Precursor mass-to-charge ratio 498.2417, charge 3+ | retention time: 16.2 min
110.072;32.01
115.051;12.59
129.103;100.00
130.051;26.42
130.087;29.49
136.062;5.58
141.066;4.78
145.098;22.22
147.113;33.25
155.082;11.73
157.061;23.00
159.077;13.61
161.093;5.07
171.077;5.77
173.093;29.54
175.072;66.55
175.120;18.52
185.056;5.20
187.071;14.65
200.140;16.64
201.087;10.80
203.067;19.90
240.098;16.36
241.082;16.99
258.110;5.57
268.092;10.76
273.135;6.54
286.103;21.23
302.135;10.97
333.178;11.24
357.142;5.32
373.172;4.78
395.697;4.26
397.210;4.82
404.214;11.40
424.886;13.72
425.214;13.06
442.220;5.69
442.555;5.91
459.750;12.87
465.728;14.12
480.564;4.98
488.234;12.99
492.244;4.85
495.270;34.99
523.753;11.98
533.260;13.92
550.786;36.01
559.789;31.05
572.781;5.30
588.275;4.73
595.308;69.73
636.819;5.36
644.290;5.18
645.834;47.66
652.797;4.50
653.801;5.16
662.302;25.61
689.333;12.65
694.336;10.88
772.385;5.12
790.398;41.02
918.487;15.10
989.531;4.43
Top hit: DSTAEAKKEEAGEK
How sure: almost certain
Modified residues: none | Formula: C60H101N17O27 | Precursor error: -1.3 ppm | From protein: Neurofilament heavy polypeptide (Nefh, P19246) | Organism: Mus musculus | Precursor neutral mass: 1491.703 Da | Order not shown by the fragments: D1-S2, G12-E13
Fragment annotation: y(1)-H2O 129.10, y(1)-NH3 130.09, int TA-CO 145.10, y(1) 147.11, int TA-H2O 155.08, int GE-CO 159.08, int TA 173.09, a(2) 175.07, b(2)-H2O 185.06, int GE 187.07, int AK 200.14, int AE 201.09, b(2) 203.07, int EAG-H2O 240.10, int EAG 258.11, b(3)-H2O 286.10, int TAE 302.14, y(3) 333.18, b(4)-H2O 357.14, int TAEA 373.17, y(7)²⁺ 395.70, y(11)³⁺ 397.21, y(4) 404.21, y(8)²⁺ 459.75, precursor-H2O³⁺ 492.24, y(9)²⁺ 495.27, y(5) 533.26, y(10)-H2O²⁺ 550.79, y(10)²⁺ 559.79, y(11)²⁺ 595.31, y(6)-H2O 644.29, y(12)²⁺ 645.83, y(6) 662.30, y(7)-H2O 772.39, y(7) 790.40, y(8) 918.49, y(9) 989.53

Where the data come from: Source organism: Mus musculus. Conditions of this sample: material: whole brain; genotype: wild type (Grb2 fl/fl control). The digesting enzyme was trypsin. The fragmentation method was HCD, and the measurements were made on Q Exactive Plus.